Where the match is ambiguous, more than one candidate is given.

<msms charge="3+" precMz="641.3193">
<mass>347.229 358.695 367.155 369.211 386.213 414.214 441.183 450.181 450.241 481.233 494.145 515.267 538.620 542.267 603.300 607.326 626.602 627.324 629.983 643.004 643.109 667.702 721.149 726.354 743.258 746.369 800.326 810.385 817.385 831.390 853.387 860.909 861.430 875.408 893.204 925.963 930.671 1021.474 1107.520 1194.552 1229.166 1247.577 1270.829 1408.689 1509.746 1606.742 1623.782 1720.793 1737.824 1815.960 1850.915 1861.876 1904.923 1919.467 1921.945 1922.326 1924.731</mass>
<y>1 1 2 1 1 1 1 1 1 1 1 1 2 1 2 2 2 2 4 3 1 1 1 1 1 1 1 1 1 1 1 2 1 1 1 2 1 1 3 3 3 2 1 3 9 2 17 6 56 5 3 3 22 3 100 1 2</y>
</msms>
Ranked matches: no peptide assigned

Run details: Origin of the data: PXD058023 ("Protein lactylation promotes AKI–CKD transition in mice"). This one is from Mus musculus. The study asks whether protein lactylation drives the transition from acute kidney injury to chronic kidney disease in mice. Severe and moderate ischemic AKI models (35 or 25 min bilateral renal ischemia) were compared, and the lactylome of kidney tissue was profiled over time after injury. The protease here was trypsin. These spectra were measured on timsTOF Pro. Multiply charged fragments may be listed at their singly charged m/z, since the data were charge-deconvoluted.